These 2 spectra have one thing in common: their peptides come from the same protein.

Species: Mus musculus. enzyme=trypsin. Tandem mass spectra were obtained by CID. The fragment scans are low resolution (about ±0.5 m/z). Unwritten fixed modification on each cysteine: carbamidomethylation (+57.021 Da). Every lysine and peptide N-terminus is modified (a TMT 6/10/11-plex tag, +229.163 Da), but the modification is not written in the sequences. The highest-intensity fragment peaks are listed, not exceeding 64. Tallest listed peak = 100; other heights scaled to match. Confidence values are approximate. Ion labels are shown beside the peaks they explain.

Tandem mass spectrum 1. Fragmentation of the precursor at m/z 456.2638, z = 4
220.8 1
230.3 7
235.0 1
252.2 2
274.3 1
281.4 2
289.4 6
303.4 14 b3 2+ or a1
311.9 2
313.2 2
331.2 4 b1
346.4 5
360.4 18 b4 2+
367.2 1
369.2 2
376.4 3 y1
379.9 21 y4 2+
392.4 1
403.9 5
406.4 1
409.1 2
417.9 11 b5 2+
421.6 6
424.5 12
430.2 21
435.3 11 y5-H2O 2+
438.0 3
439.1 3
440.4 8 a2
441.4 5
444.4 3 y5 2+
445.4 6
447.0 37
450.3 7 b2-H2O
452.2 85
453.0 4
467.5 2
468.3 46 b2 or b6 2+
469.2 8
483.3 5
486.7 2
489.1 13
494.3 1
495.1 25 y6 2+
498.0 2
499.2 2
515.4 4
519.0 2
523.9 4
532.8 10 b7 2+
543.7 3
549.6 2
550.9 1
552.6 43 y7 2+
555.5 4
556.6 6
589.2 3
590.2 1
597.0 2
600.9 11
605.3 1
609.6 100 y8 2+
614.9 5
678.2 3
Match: THHNDTELIRK, confident, 99%

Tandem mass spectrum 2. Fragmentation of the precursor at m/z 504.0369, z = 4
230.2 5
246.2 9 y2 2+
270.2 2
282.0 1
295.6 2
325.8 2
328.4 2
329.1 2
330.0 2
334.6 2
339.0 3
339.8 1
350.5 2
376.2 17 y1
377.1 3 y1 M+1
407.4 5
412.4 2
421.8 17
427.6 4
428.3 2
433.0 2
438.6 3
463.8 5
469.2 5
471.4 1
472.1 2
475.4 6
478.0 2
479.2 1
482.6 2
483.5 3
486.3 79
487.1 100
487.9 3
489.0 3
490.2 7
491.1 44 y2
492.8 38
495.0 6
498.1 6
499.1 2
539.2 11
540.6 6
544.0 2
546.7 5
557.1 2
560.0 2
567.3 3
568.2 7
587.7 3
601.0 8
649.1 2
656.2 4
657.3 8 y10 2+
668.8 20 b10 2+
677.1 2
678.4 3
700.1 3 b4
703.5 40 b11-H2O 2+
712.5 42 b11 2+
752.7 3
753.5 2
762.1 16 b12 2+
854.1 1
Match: EEIVLLTHGDSVDK, confident, 99%

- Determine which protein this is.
  GMP synthase [glutamine-hydrolyzing] (Gmps, Q3THK7).

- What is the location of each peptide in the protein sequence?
  EEIVLLTHGDSVDK (146-159), THHNDTELIRK (390-400).

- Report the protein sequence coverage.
  Coverage by residue: 25 of 693 (4%).